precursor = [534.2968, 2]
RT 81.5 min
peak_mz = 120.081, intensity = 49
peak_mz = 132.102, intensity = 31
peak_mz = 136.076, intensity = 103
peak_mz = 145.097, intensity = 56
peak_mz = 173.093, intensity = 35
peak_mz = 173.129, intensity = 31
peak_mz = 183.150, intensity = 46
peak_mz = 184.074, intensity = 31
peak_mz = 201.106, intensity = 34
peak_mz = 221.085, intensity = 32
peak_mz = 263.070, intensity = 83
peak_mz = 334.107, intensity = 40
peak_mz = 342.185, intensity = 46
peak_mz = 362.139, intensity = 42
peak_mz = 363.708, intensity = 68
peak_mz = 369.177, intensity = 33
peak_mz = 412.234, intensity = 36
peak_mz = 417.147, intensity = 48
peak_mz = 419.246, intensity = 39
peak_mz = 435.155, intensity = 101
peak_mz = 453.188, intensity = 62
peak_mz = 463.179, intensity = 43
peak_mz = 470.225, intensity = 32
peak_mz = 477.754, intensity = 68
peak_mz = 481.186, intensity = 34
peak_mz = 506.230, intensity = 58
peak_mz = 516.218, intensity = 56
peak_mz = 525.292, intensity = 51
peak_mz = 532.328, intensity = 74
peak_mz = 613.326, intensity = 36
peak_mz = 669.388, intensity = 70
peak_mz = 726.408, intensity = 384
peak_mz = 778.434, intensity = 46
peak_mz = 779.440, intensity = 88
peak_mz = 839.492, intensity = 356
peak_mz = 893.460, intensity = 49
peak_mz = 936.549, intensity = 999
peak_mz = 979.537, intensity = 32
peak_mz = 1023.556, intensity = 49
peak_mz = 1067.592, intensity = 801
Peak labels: [(132.10, "y1+"), (201.11, "a2+"), (342.19, "b3+"), (363.71, "y6++"), (419.25, "y3+"), (525.29, "p-H2O++"), (532.33, "y4+"), (669.39, "y5+"), (726.41, "y6+"), (839.49, "y7+"), (936.55, "y8+"), (1067.59, "p+")]
Plausible peptides:
1. MPLGHIMRL (prob. 0.99)
PTMs: none | Formula: C47H82N14O10S2 | Intensity explained: 67% | Backbone bonds with an ion: 7 of 8 | Protein match: Prolyl hydroxylase EGLN3 (EGLN3, Q9H6Z9) | Residues: 1-9 | Taxon: Homo sapiens | Measured neutral mass: 1066.579 Da

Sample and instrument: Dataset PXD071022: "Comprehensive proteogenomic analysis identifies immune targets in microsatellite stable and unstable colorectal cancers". Source species: Homo sapiens. Recorded for this sample: material: primary tumor tissue (rectum); clinical group: rectum adenocarcinoma; extract: HLA class I peptides (W6/32 immunoprecipitation). Undigested sample; no protease applied. The peptides were measured on Orbitrap Ascend.